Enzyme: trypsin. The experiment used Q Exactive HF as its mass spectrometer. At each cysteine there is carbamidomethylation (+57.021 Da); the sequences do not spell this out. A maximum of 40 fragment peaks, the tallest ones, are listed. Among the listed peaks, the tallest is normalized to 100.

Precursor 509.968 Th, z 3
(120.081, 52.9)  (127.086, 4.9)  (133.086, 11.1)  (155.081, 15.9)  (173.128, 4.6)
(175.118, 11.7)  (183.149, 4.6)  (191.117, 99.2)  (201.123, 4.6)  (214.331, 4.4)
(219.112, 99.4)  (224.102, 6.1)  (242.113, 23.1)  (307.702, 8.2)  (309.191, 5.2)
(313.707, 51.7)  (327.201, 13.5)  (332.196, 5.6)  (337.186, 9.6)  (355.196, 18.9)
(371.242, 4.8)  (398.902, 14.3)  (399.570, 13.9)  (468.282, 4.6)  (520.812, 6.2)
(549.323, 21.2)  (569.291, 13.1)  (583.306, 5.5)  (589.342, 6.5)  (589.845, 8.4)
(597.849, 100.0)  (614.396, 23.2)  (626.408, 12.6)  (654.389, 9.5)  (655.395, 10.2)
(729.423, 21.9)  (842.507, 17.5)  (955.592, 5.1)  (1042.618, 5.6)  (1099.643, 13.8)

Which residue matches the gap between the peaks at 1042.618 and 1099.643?
Subtraction gives 57.025, which matches the residue mass of glycine (G) (57.021).

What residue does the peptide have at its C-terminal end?
Lysine, symbol K.

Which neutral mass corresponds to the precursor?
Applying (m/z − 1.00728) × 3 yields 1526.882 Da.

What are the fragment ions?
614.40 is y5, 307.70 is y5++, 729.42 is y6, 842.51 is y7, 955.59 is y8, 1042.62 is y9, 1099.64 is y10, 399.57 is y11+++, 655.40 is y12++, 219.11 is b2, 332.20 is b3, 589.85 is y11-H2O++, 191.12 is a2, 127.09 is int(PG-CO), 155.08 is int(PG), 173.13 is int(SL-CO), 201.12 is int(SL), 224.10 is int(PGS-H2O), 242.11 is int(PGS), 355.20 is int(LPGS), 468.28 is int(PGSLI), 583.31 is int(PGSLID), 120.08 is imm. F

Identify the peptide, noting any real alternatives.
AFLPGSLIDTRPIK (99%)